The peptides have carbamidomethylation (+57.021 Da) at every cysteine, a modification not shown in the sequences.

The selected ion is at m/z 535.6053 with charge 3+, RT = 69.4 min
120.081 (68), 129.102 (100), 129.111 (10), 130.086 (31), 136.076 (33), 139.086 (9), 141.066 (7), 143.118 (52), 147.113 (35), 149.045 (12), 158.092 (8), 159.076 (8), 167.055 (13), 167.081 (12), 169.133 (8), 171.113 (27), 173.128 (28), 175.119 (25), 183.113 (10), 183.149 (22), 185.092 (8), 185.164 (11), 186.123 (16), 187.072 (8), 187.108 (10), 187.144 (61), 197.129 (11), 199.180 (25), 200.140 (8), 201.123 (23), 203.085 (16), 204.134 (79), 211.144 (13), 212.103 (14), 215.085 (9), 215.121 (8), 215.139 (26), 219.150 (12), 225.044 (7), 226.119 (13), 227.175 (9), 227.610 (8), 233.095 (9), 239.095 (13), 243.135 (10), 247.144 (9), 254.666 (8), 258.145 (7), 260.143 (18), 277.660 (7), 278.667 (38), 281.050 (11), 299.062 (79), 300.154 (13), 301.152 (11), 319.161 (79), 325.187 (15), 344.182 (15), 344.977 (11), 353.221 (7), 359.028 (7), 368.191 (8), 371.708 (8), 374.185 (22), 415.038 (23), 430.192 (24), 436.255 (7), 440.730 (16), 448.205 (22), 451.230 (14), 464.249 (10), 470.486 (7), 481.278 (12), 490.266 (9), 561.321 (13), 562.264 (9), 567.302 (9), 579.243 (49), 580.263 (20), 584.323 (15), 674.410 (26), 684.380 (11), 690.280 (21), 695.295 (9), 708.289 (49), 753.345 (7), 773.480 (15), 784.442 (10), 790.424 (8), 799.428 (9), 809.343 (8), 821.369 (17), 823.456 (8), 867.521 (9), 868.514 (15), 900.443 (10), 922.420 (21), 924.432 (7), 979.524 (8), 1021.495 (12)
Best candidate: MKNPIVTIEMEN[Deamidated]GK 99%
Mods: deamidation on N12; Formula: C68H117N17O23S2; Intensity explained: 37%; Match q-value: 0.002; Residues whose order the peaks leave open: M1-K2, P4-I5
Peak identities: [(129.10, "y1-18"), (130.09, "y1-17"), (147.11, "y1"), (186.12, "y2-18"), (187.11, "y2-17"), (204.13, "y2"), (227.61, "b4-17^2+"), (260.14, "b2"), (301.15, "y3-18"), (319.16, "y3"), (325.19, "internal NPI"), (344.18, "internal TIE"), (374.19, "b3"), (430.19, "y4-18"), (448.21, "y4"), (567.30, "b5-17"), (579.24, "y5"), (584.32, "b5"), (690.28, "y6-18"), (708.29, "y6"), (784.44, "b7"), (821.37, "y7"), (922.42, "y8"), (1021.50, "y9")]

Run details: The sample: organism: Clostridium kluyveri-dominated enrichment culture; material: cell pellet; medium: mineral medium. Cleaved with trypsin. The instrument in this experiment was Q Exactive; ions were fragmented by HCD.